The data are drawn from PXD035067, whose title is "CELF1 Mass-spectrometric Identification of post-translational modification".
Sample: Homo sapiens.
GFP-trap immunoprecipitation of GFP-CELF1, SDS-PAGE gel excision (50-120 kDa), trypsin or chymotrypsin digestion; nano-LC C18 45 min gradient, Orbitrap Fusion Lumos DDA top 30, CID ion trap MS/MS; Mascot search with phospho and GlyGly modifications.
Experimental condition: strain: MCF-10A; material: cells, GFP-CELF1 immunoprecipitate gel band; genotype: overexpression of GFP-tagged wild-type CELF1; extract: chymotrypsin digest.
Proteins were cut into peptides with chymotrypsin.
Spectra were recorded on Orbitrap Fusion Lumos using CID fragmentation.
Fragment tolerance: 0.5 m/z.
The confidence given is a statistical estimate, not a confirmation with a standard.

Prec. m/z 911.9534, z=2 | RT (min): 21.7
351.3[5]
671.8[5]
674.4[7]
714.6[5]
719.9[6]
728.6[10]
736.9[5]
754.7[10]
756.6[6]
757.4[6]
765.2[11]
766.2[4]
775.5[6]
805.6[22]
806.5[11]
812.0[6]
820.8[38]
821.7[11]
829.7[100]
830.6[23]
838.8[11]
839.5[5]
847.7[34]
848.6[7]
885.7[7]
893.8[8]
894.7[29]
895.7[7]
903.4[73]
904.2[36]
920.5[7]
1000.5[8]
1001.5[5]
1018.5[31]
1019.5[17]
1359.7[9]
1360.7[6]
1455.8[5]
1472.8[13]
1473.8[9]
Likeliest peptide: EGERAMTKDNNLLGKF
Confidence: firm, 99%
Next best: nothing close
Mods: none
Chemical formula: C77H127N23O26S
Theoretical neutral mass: 1821.9043 Da
Mass error: -6.6 ppm
Matched intensity: 50%
Bond coverage: 8 of 15
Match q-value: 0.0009
Annotation:
y3: 351.3
y7: 805.6
y8: 920.5
y13(2+): 754.7
y15(2+): 847.7
b7: 775.5
b9: 1018.5
b12: 1359.7
b13: 1472.8
b13(2+): 736.9
b15(2+): 829.7
y15-H2O(2+): 838.8
b7-H2O: 757.4
b9-H2O: 1000.5
b13-NH3: 1455.8
y7 iso1: 806.5
b9 iso1: 1019.5
b12 iso1: 1360.7
b13 iso1: 1473.8